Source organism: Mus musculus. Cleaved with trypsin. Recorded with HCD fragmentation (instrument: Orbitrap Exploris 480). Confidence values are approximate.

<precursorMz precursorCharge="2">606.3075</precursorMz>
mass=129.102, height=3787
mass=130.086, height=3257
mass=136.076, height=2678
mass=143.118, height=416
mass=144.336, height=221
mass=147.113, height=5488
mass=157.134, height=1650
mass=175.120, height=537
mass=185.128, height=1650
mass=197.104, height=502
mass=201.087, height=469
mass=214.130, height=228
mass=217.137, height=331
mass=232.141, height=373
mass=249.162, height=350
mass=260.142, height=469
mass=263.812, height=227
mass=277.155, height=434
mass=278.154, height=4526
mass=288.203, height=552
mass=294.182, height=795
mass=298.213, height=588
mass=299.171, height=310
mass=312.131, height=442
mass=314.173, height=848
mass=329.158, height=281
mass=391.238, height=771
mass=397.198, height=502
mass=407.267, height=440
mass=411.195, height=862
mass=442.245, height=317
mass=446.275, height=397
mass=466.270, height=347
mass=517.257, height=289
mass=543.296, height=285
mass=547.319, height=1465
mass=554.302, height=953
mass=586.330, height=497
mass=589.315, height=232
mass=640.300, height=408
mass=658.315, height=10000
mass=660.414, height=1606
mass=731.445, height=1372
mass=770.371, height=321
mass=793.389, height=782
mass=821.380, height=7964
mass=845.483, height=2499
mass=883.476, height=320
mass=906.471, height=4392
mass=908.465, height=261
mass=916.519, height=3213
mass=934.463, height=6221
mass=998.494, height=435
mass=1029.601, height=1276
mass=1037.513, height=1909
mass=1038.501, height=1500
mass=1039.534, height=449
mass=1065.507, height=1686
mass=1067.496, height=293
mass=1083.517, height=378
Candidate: GRDLTDYLMK (high)
Modifications: none | Elemental formula: C52H86N14O17S | Error: -1.0 ppm | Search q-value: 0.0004 | Measured neutral mass: 1210.600 Da | Residues the ladder does not order: G1-R2
Peak labels:
mass=129.102, height=3787 [y1-H2O]
mass=130.086, height=3257 [y1-NH3]
mass=136.076, height=2678 [Imm-Y]
mass=143.118, height=416 [unknown]
mass=144.336, height=221 [unknown]
mass=147.113, height=5488 [y1]
mass=157.134, height=1650 [unknown]
mass=175.120, height=537 [unknown]
mass=185.128, height=1650 [unknown]
mass=197.104, height=502 [b2-NH3]
mass=201.087, height=469 [unknown]
mass=214.130, height=228 [b2]
mass=217.137, height=331 [unknown]
mass=232.141, height=373 [unknown]
mass=249.162, height=350 [int YL-CO]
mass=260.142, height=469 [y2-H2O]
mass=263.812, height=227 [unknown]
mass=277.155, height=434 [int YL]
mass=278.154, height=4526 [y2]
mass=288.203, height=552 [unknown]
mass=294.182, height=795 [unknown]
mass=298.213, height=588 [unknown]
mass=299.171, height=310 [unknown]
mass=312.131, height=442 [b3-NH3]
mass=314.173, height=848 [unknown]
mass=329.158, height=281 [b3]
mass=391.238, height=771 [y3]
mass=397.198, height=502 [unknown]
mass=407.267, height=440 [unknown]
mass=411.195, height=862 [b7 2+]
mass=442.245, height=317 [b4]
mass=446.275, height=397 [unknown]
mass=466.270, height=347 [unknown]
mass=517.257, height=289 [unknown]
mass=543.296, height=285 [b5]
mass=547.319, height=1465 [unknown]
mass=554.302, height=953 [y4]
mass=586.330, height=497 [unknown]
mass=589.315, height=232 [unknown]
mass=640.300, height=408 [b6-H2O]
mass=658.315, height=10000 [b6]
mass=660.414, height=1606 [unknown]
mass=731.445, height=1372 [unknown]
mass=770.371, height=321 [y6]
mass=793.389, height=782 [a7]
mass=821.380, height=7964 [b7]
mass=845.483, height=2499 [unknown]
mass=883.476, height=320 [y7]
mass=906.471, height=4392 [a8]
mass=908.465, height=261 [unknown]
mass=916.519, height=3213 [unknown]
mass=934.463, height=6221 [b8]
mass=998.494, height=435 [y8]
mass=1029.601, height=1276 [unknown]
mass=1037.513, height=1909 [a9]
mass=1038.501, height=1500 [unknown]
mass=1039.534, height=449 [unknown]
mass=1065.507, height=1686 [b9]
mass=1067.496, height=293 [unknown]
mass=1083.517, height=378 [unknown]